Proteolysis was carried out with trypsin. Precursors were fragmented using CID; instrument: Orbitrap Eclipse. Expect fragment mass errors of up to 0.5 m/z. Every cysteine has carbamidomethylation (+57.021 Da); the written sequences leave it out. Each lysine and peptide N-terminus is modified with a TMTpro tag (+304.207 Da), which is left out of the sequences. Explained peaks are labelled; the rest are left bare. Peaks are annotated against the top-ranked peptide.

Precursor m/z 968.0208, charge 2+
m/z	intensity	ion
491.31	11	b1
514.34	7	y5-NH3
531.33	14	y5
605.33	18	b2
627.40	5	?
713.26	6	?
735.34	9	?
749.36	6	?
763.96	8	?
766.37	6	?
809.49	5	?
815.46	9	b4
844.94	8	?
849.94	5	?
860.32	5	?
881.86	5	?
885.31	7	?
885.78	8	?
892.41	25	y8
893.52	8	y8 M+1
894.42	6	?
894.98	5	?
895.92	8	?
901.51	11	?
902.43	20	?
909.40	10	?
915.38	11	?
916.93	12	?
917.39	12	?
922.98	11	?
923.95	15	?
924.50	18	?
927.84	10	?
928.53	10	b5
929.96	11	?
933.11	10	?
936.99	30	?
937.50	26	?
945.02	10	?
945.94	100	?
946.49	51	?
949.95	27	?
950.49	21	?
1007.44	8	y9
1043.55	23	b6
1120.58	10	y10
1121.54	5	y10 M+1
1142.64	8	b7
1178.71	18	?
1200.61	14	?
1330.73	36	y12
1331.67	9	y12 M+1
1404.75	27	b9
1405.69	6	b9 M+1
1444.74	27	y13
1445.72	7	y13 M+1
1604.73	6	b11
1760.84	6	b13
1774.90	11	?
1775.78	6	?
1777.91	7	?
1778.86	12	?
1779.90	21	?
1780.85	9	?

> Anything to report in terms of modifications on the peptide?
None to report.

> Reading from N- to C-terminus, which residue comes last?
Arginine, R.

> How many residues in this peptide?
14 residues in total.

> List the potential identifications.
1. WNPILDVFDAEGVR | very strong

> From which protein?
Sugar phosphate isomerase/epimerase (J4032_13740, A0ABY3WPM4), residues 162 to 175; number of other genes with the same peptide: 1.